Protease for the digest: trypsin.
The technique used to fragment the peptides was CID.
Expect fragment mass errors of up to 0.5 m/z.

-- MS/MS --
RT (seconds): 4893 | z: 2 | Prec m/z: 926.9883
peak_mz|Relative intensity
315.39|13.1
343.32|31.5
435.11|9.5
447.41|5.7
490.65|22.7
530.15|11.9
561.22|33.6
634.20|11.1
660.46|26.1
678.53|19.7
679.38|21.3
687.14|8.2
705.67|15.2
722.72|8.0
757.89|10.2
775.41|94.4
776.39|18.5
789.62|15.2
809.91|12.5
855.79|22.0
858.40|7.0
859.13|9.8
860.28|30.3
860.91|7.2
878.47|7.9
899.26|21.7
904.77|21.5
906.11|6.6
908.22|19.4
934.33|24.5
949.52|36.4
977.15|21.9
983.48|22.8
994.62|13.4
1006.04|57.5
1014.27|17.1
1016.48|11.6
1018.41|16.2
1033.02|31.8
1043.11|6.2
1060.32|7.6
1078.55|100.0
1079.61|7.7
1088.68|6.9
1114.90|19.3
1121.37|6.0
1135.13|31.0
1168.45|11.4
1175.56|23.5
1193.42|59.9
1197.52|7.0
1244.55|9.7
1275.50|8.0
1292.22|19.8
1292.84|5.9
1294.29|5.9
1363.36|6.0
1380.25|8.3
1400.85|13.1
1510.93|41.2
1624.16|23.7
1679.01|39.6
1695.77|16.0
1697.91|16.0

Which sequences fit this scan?
(tmt)-IFAVDENLSSIMER (almost certain)

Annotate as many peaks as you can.
y3: 435.11
y8: 949.52
y9: 1078.55
y10: 1193.42
y11: 1292.84
y13: 1510.93
b1: 343.32
b3: 561.22
b4: 660.46
b5: 775.41
b6: 904.77
b7: 1018.41
b13: 1679.01
y10-H2O: 1175.56
b11-H2O: 1400.85
a1: 315.39
b5 iso1: 776.39
y9 iso1: 1079.61

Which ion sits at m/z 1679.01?
The signal at m/z 1679.01 corresponds to b13, namely the first 13 residues (IFAVDENLSSIME), charge 1+.

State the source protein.
Ubiquitin carboxyl-terminal hydrolase 15 (Usp15, Q8R5H1, Mus musculus), residues 533 to 546.

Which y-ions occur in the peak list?
y3, y8, y9, y10, y11 and y13.